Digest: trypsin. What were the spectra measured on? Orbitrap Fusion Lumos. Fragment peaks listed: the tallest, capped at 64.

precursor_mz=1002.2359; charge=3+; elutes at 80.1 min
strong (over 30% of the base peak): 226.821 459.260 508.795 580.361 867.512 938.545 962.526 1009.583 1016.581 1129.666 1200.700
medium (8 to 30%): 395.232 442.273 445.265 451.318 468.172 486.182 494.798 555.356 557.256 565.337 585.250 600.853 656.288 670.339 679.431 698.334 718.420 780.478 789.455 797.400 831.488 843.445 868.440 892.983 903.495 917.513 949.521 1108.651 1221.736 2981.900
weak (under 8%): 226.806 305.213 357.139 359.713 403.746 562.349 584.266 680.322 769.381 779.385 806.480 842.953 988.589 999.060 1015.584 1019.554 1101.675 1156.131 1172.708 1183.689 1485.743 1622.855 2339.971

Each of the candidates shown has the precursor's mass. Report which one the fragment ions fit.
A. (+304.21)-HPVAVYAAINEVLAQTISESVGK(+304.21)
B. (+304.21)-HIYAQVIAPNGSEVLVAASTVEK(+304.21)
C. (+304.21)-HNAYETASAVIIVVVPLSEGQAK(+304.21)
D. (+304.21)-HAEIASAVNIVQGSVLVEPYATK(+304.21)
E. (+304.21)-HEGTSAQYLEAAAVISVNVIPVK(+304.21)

Answer: B

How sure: very strong
Peak annotations:
m/z 451.318: y(1)
m/z 580.361: y(2)
m/z 679.431: y(3)
m/z 780.478: y(4)
m/z 867.512: y(5)
m/z 938.545: y(6)
m/z 1009.583: y(7)
m/z 1108.651: y(8)
m/z 1221.736: y(9)
m/z 442.273: b(1)
m/z 555.356: b(2)
m/z 718.420: b(3)
m/z 359.713: b(3)++
m/z 789.455: b(4)
m/z 395.232: b(4)++
m/z 917.513: b(5)
m/z 459.260: b(5)++
m/z 1016.581: b(6)
m/z 508.795: b(6)++
m/z 1129.666: b(7)
m/z 565.337: b(7)++
m/z 1200.700: b(8)
m/z 600.853: b(8)++
m/z 842.953: b(13)++
m/z 562.349: y(2)-H2O
m/z 988.589: a(6)
m/z 1101.675: a(7)
m/z 1172.708: a(8)
m/z 584.266: int(PNGSEV)
m/z 305.213: cleaved tag